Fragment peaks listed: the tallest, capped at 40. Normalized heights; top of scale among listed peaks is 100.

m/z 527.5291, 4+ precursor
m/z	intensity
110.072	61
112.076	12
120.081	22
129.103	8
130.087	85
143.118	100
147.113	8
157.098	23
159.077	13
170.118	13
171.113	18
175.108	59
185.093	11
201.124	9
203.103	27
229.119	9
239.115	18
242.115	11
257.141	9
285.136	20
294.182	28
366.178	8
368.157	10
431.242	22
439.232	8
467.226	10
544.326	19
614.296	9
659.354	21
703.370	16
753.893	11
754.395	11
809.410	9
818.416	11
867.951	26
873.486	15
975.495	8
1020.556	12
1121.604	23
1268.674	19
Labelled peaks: 147.11 = y1 +K, 294.18 = y2 +F, 431.24 = y3 +H, 544.33 = y4 +L, 659.35 = y5 +D, 873.49 = y6 +K[hydroxyisobutyryl], 1020.56 = y7 +F, 1121.60 = y8 +T, 1268.67 = y9 +F, 703.37 = y10++ +H, 753.89 = y11++ +T, 818.42 = y12++ +E, 867.95 = y13++ +V, 203.10 = b2 +TT, 129.10 = y1-H2O, 130.09 = y1-NH3, 809.41 = y12-H2O++, 185.09 = b2-H2O, 242.12 = b3-H2O, 175.11 = a2, 143.12 = internal GI-CO, 159.08 = internal TG, 171.11 = internal GI, 201.12 = internal VE-CO, 229.12 = internal VE, 239.12 = internal TH, 257.14 = internal HF-CO, 285.14 = internal HF, 366.18 = internal DLH, 368.16 = internal ETH, 467.23 = internal VETH, 110.07 = imm(H), 120.08 = imm(F), 754.40 = y11++ isotope
Possible sequences:
1) TTGIVETHFTFK[hydroxyisobutyryl]DLHFK	90%
Calculated monoisotopic mass: 2106.0786 Da
Precursor mass error: +4.1 ppm

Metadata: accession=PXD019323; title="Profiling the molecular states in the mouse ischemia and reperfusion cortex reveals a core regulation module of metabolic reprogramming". Material from Mus musculus was analysed. The digestion used trypsin. Instrument = Q Exactive Plus; fragmentation = HCD.